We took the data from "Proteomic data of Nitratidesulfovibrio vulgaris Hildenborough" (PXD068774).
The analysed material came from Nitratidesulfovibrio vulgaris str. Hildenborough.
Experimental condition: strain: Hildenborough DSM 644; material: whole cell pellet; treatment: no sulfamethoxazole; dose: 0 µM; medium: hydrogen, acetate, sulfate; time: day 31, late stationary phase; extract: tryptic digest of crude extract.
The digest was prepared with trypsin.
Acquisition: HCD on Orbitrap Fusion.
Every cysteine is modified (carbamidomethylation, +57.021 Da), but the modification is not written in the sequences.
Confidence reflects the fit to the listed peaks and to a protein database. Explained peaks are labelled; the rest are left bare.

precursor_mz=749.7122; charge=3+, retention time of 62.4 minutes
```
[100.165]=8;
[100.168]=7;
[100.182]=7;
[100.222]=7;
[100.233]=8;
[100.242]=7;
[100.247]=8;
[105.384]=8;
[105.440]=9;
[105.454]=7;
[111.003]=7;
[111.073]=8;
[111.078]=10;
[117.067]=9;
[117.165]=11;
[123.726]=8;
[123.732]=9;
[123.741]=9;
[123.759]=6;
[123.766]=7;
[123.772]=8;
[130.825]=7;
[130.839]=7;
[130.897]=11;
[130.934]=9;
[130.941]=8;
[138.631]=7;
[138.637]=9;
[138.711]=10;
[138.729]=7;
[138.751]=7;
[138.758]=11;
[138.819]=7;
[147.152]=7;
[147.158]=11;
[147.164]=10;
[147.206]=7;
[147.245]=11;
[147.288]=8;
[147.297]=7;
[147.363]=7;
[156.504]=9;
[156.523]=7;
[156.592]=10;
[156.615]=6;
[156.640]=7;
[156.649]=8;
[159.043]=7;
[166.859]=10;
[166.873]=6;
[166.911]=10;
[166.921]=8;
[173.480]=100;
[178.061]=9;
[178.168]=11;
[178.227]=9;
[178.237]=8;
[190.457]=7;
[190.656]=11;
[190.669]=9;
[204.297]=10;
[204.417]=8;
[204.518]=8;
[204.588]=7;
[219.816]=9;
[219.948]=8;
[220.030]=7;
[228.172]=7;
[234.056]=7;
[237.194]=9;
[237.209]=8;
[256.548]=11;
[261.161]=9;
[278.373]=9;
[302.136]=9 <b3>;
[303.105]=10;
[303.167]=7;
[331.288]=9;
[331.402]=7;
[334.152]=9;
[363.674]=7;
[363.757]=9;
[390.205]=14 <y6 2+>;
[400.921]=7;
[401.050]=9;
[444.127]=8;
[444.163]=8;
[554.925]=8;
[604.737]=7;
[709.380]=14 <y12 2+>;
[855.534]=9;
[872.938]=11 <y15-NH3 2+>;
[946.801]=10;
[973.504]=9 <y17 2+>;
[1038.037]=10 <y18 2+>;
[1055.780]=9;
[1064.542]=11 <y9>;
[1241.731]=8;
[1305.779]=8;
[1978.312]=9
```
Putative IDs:
1. ATEALQTDPQKGLDTFEVQR, probability 90%
Chemical formula: C96H155N27O35; Theoretical neutral mass: 2246.1179 Da; Intensity explained: 8%; Bonds covered: 5 of 19; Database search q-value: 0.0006; Species: Nitratidesulfovibrio vulgaris; Measured neutral mass: 2246.115 Da; Stretches of unproven order: A1-T2, A4-D8, P9-K11, G12-D14, T15-R20